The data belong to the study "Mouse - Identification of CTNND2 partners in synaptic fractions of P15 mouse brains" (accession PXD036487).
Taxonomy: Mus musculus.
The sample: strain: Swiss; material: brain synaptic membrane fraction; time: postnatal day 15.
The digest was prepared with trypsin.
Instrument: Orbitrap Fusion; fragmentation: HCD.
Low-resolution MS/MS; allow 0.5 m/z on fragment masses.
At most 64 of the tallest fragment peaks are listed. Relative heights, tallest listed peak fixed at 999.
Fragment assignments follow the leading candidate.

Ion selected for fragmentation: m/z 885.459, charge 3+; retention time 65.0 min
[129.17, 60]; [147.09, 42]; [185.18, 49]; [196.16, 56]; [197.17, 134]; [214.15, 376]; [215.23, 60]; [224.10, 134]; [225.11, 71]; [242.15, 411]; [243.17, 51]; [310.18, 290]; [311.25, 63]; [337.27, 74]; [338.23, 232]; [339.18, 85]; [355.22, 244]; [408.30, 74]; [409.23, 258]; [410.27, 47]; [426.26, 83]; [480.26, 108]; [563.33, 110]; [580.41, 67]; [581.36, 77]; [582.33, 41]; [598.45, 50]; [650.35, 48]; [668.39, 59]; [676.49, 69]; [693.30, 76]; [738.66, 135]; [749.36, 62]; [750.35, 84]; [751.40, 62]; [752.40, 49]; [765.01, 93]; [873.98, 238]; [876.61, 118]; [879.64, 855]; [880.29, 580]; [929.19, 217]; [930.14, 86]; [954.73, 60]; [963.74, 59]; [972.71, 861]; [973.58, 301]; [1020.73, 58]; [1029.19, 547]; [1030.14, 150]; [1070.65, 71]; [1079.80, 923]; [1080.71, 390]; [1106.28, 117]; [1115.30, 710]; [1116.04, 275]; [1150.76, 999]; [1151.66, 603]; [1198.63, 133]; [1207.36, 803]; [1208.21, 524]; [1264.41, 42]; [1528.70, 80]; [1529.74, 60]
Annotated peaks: 147.09 (y1 +K), 310.18 (y2 +Y), 668.39 (y5 +SRD), 1198.63 (y10), 1528.70 (y14), 765.01 (y14++), 929.19 (y17++ +SQI), 972.71 (y18++ +S), 1029.19 (y19++ +I), 1079.80 (y20++ +T), 1115.30 (y21++ +A), 1150.76 (y22++ +A), 1207.36 (y23++ +I), 242.15 (b2 +QL), 355.22 (b3 +I), 426.26 (b4 +A), 598.45 (b6 +AT), 1116.04 (b22++), 129.17 (y1-H2O), 563.33 (y4-H2O), 650.35 (y5-H2O), 749.36 (y6-H2O), 750.35 (y6-NH3), 876.61 (y16-H2O++), 1070.65 (y20-H2O++), 1106.28 (y21-H2O++), 224.10 (b2-H2O), 337.27 (b3-H2O), 338.23 (b3-NH3), 409.23 (b4-NH3), 480.26 (b5-NH3), 580.41 (b6-H2O), 214.15 (a2), 879.64 (parent-H2O+++), 410.27 (b4-NH3 13C), 1529.74 (y14 13C)
Peptide: QLIAATISSQISGSVTSENVSRDYK
Posterior probability: 99%
Other possibilities: n/a
Mods: none | Elemental formula: C112H188N32O42 | Calculated monoisotopic mass: 2653.3559 Da | Matched intensity: 70% | Cleavages seen: 13 of 24 | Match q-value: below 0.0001 | From protein: Phosphatidylinositol-3-phosphate phosphatase MTMR1 (Mtmr1, Q9Z2C4) | Position in protein: 64-88 | Organism: Mus musculus | Neutral mass: 2653.355 Da